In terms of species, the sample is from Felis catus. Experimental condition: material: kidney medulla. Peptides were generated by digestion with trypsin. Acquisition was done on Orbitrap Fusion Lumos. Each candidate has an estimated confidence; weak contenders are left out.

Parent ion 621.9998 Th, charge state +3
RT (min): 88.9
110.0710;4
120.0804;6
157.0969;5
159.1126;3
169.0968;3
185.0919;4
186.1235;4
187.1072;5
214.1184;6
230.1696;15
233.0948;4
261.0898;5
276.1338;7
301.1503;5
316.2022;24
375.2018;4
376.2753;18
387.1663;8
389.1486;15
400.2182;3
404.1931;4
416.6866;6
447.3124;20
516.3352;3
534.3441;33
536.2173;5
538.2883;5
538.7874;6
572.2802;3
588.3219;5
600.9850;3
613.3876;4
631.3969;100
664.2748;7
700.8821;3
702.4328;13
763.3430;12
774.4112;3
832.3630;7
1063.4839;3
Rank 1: MEQFQVSVNVAPSAK[TMT6plex]
Match confidence: 0.99
Molecular formula: C79[13C]4H135N20[15N]O25S | Explained intensity: 89% | Protein's organism: Felis catus | Observed mass: 1862.978 Da
Matched peaks: Imm-F 120.0804 | int(PS-CO) 157.0969 | int(VS-CO) 159.1126 | int(AP) 169.0968 | int(PS) 185.0919 | int(VN-CO) 186.1235 | int(VS) 187.1072 | int(VN) 214.1184 | tag ion 230.1696 | a2 233.0948 | b2 261.0898 | int(QF) 276.1338 | int(SVN) 301.1503 | y4++ 316.2022 | int(FQV) 375.2018 | y1 376.2753 | b3 389.1486 | int(VSVN) 400.2182 | int(QFQ) 404.1931 | y2 447.3124 | y3-H2O 516.3352 | y3 534.3441 | b4 536.2173 | y4-H2O 613.3876 | y4 631.3969 | b5 664.2748 | y5 702.4328 | b6 763.3430 | b7-H2O 832.3630 | b9 1063.4839